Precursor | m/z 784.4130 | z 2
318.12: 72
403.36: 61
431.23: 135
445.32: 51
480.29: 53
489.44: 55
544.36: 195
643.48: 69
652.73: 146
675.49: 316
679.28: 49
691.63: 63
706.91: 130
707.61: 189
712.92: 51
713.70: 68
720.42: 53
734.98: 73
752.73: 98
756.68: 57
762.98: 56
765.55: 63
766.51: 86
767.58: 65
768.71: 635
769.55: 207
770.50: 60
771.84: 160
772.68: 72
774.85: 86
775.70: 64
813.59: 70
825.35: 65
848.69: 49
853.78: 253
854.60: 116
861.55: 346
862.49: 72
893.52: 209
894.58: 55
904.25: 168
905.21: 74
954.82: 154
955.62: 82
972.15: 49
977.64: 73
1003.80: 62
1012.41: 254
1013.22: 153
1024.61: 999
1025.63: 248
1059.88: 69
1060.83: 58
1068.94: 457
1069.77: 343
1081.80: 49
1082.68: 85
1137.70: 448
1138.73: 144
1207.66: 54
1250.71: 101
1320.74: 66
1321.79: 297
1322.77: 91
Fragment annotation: y5 at 489.44 | y7 at 675.49 | y8 at 861.55 | y9 at 1024.61 | y10 at 1137.70 | y11 at 1250.71 | y12 at 1321.79 | y13²⁺ at 734.98 | b3 at 318.12 | b4 at 431.23 | b5 at 544.36 | b6 at 707.61 | b7 at 893.52 | b11 at 1207.66 | b12 at 1320.74 | a4 at 403.36 | y8+i at 862.49 | b7+i at 894.58 | y9+i at 1025.63 | y10+i at 1138.73 | y12+i at 1322.77
Interpretation: VM(ox)ALIYWGEGAITK
Certainty: secure
Modifications: oxidation on M2; Explained intensity: 45%; Bonds covered: 10 of 13; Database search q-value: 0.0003; Order not shown by the fragments: G8-E9, G10-A11, T13-K14

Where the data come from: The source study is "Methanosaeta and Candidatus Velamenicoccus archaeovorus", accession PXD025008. Recorded for this sample: run type: fraction series; organism: Methanosaeta and Candidatus Velamenicoccus archaeovorus (enrichment culture); material: cells; medium: methanogenic medium with limonene as carbon source; fraction: gel slice 10. Proteins were proteolysed with trypsin. Spectra were recorded on LTQ Orbitrap Velos using CID fragmentation. MS2 resolution: low (0.5 m/z tolerance).